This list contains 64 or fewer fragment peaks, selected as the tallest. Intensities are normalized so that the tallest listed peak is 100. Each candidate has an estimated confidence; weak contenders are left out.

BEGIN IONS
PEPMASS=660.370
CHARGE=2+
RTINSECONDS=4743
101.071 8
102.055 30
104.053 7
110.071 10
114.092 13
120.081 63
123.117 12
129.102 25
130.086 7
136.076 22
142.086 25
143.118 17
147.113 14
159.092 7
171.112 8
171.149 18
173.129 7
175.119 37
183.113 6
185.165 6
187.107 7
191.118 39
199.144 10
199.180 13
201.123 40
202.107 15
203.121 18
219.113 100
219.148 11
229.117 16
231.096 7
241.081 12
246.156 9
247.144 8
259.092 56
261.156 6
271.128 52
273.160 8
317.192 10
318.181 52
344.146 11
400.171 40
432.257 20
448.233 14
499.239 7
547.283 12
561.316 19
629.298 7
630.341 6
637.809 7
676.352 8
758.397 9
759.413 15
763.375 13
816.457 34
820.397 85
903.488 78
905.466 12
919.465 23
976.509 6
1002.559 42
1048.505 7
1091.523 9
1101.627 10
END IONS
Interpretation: AFVVSGVLDSLGR
Posterior probability: 0.99
Modifications: none | Molecular formula: C59H98N16O18 | Calculated mass: 1318.7245 Da | Explained intensity: 37% | Cleavages seen: 7 of 12
Ion assignments: 175.119 = y1 +R, 432.257 = y4 +SLG, 547.283 = y5 +D, 816.457 = y8 +GVL, 903.488 = y9 +S, 1002.559 = y10 +V, 1101.627 = y11 +V, 219.113 = b2 +AF, 318.181 = b3 +V, 191.118 = a2, 120.081 = imm(F)

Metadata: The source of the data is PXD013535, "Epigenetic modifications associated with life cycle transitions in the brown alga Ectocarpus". The sample was sourced from Ectocarpus siliculosus. Conditions of this sample: strain: Ec32; material: histones from isolated nuclei; extract: acid-extracted histones, SDS-PAGE gel band, protease digest. The peptides result from digestion with trypsin. Spectra were recorded on Q Exactive HF-X using HCD fragmentation.